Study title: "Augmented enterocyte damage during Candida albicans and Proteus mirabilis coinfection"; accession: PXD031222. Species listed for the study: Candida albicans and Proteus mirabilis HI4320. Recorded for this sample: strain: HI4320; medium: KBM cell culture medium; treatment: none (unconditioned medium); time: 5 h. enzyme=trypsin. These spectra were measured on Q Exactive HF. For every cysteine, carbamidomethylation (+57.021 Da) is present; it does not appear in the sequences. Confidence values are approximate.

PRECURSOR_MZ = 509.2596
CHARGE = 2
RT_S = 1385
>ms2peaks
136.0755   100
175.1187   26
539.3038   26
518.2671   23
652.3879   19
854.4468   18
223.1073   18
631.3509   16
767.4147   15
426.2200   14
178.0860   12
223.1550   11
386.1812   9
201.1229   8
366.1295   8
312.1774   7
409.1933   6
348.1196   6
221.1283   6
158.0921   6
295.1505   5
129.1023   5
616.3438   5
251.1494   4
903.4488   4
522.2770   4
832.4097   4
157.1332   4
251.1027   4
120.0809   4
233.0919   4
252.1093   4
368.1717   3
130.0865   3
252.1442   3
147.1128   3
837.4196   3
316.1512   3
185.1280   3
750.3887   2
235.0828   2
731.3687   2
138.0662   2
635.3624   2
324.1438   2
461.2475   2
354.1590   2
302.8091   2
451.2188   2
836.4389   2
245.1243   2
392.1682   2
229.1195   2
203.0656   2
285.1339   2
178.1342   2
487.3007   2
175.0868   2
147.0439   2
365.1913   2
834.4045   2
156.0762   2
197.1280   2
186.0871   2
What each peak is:
  136.0755 Y immonium
  158.0921 y1-NH3
  175.1187 y1
  201.1229 internal-DI-CO
  203.0656 internal-SD
  223.1073 a2
  229.1195 internal-DI
  233.0919 b2-H2O
  251.1027 b2
  252.1093 internal-NH
  295.1505 y2-NH3
  312.1774 y2
  316.1512 internal-SDI
  348.1196 b3-H2O
  365.1913 internal-LNH
  366.1295 b3
  409.1933 y3-NH3
  426.2200 y3
  522.2770 y4-NH3
  539.3038 y4
  635.3624 y5-NH3
  652.3879 y5
  750.3887 y6-NH3
  767.4147 y6
  836.4389 y7-H2O
  837.4196 y7-NH3
  854.4468 y7
Top hit: YSDILNHR 99%
Chemical formula: C44H68N14O14
Calculated monoisotopic mass: 1016.5039 Da
Cleavages seen: 7 of 7
Protein match: Exoribonuclease 2 (rnb, B4EW02)
Species: Proteus mirabilis
Observed mass: 1016.505 Da
Probably co-isolated: TFHIGGAASR, charge 2, m/z 508.77; its peaks: b3 386.1812, y5 461.2475, y6 518.2671, y7 631.3509